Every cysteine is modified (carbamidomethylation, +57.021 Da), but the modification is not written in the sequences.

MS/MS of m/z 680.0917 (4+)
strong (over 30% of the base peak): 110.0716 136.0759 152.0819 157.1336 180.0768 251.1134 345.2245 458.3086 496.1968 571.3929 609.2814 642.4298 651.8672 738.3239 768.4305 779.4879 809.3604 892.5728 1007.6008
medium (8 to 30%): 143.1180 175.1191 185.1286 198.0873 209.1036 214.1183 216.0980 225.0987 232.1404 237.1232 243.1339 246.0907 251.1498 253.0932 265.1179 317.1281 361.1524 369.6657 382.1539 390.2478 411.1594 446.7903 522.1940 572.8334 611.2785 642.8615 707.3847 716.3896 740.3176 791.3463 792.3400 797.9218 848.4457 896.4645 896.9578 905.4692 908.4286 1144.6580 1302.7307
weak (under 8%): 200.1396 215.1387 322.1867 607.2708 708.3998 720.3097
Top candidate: (+42.01)-HAMNLEAVNTYEGTHDIHALILGR
Probability correct: 0.99
Modifications: acetylation on the N-terminus
Precursor mass error: -0.5 ppm
Share of listed intensity explained: 92%
Bond coverage: 22 of 23
Protein match: Glutaryl-CoA dehydrogenase, mitochondrial (GCDH, Q92947)
Taxon: Homo sapiens
Measured neutral mass: 2716.338 Da
Order not shown by the fragments: G13-T14
Peak assignments: 642.43 = y6; 779.49 = y7; 609.28 = b5; 571.39 = y5; 496.20 = b4; 110.07 = H immonium; 180.08 = b1; 738.32 = b6; 809.36 = b7; 892.57 = y8; 251.11 = b2; 458.31 = y4; 1007.60 = y9; 345.22 = y3; 157.13 = AL-CO internal; 136.08 = Y immonium; 152.08 = a1; 651.87 = y12++; 707.38 = y13-H2O++; 232.14 = y2; 253.09 = HD internal; 572.83 = y10++; 797.92 = y14++; 390.25 = y7++; 896.96 = y16-NH3++; 716.39 = y13++; 905.47 = y16++; 382.15 = b3; 175.12 = y1; 216.10 = NT internal; 1144.66 = y10; 237.12 = TY-CO internal; 225.10 = HD-CO internal; 185.13 = AL internal; 411.16 = GTHD internal; 848.45 = y15++; 251.15 = IH internal; 908.43 = b8; 1302.73 = y12; 209.10 = HA internal; 369.67 = b6++; 198.09 = NT-H2O internal; 642.86 = y12-H2O++; 792.34 = b7-NH3; 446.79 = y8++; 896.46 = y16-H2O++; 265.12 = TY internal; 791.35 = b7-H2O; 243.13 = LE internal; 317.13 = AMN internal; 361.15 = b6-NH3++; 246.09 = MN internal; 214.12 = VN internal; 322.19 = IHA internal; 215.14 = LE-CO internal; 720.31 = b6-H2O

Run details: Source organism: Homo sapiens. Digestion: trypsin. For these spectra the fragmentation method was HCD.